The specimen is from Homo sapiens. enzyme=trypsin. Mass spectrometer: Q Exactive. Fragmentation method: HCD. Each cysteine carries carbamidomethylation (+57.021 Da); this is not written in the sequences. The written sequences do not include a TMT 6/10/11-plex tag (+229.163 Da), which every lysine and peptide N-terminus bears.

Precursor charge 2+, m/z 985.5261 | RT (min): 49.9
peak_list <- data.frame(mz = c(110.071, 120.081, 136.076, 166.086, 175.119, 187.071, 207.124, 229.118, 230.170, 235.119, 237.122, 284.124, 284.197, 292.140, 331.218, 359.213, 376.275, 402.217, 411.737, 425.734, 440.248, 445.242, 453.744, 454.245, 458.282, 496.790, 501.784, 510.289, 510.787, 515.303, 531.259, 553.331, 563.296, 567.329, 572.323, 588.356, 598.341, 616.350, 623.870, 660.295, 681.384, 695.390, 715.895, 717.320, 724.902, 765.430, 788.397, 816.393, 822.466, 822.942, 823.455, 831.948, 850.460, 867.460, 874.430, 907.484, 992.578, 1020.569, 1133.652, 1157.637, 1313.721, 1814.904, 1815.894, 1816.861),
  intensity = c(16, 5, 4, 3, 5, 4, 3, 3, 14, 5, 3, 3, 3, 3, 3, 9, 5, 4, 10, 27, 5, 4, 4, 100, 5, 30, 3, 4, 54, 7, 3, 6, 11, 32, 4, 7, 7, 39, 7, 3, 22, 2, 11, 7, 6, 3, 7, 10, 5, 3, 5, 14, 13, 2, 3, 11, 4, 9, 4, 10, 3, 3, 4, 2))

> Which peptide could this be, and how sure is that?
{"EVGTPHGIILDSVDAAF": "high, 99%"}

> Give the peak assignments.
{"immonium H": 110.071, "immonium F": 120.081, "y1+": 166.086, "int DA": 187.071, "int PH-CO": 207.124, "int LD": 229.118, "tag ion": 230.170, "int PH": 235.119, "y2+": 237.122, "int GII": 284.197, "int PHG": 292.140, "a1+": 331.218, "b1+": 359.213, "b2+": 458.282, "b8-H2O++": 501.784, "b8++": 510.787, "b3+": 515.303, "b9++": 567.329, "a4+": 588.356, "b4-H2O+": 598.341, "b4+": 616.350, "b10++": 623.870, "b11++": 681.384, "b5-H2O+": 695.390, "b12-H2O++": 715.895, "b12++": 724.902, "b13-H2O++": 765.430, "a6+": 822.466, "b14-H2O++": 822.942, "b14++": 831.948, "b6+": 850.460, "b15++": 867.460, "b7+": 907.484, "a8+": 992.578, "b8+": 1020.569, "b9+": 1133.652}

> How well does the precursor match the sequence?
We calculate m/z 985.5253, so the error is +0.9 ppm.

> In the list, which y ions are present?
y1 and y2.

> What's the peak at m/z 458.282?
It is b2+ at m/z 458.282: the first 2 residues (EV), charge 1+.